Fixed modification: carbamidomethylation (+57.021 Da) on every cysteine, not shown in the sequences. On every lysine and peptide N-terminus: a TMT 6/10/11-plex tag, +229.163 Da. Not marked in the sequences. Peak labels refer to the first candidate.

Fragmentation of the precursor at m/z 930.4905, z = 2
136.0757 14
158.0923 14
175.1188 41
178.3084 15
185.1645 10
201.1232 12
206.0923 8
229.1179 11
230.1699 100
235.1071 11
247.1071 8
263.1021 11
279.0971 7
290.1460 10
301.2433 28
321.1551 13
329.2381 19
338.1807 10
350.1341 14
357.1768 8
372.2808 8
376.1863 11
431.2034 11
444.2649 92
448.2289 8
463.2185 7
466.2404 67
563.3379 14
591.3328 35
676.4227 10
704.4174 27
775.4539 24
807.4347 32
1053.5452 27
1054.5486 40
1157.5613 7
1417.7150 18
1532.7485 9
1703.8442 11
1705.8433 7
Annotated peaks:
| m/z | ion |
|---|---|
| 136.0757 | imm. Y |
| 158.0923 | y1-17 |
| 175.1188 | y1 |
| 201.1232 | int DI-28 |
| 229.1179 | int DI |
| 230.1699 | tag ion |
| 235.1071 | int AY |
| 263.1021 | int DF |
| 279.0971 | int YD |
| 301.2433 | a1 |
| 321.1551 | y2-17 |
| 329.2381 | b1 |
| 338.1807 | y2 |
| 350.1341 | int AYD |
| 357.1768 | int LDQ |
| 376.1863 | int DFL |
| 444.2649 | b2 |
| 448.2289 | y3-18 |
| 463.2185 | int LAYD |
| 466.2404 | y3 |
| 563.3379 | a3 |
| 591.3328 | b3 |
| 676.4227 | a4 |
| 704.4174 | b4 |
| 775.4539 | b5 |
| 807.4347 | y6 |
| 1053.5452 | b7 |
Candidate: VDFLAYDILDQYR 0.99
Modified residues: only the fixed ones | Chemical formula: C84[13C]4H131N18[15N]O25 | Calculated mass: 1858.9668 Da | Share of listed intensity explained: 80% | Bond coverage: 9 of 12 | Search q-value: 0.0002 | Residues the ladder does not order: Y6-D7, I8-D10

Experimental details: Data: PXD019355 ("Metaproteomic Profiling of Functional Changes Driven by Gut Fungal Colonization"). Sample source (organism): Mus musculus. The sample: material: jejunal tissue. For digestion, trypsin was used. How were the spectra acquired? On Orbitrap Fusion Lumos, using HCD.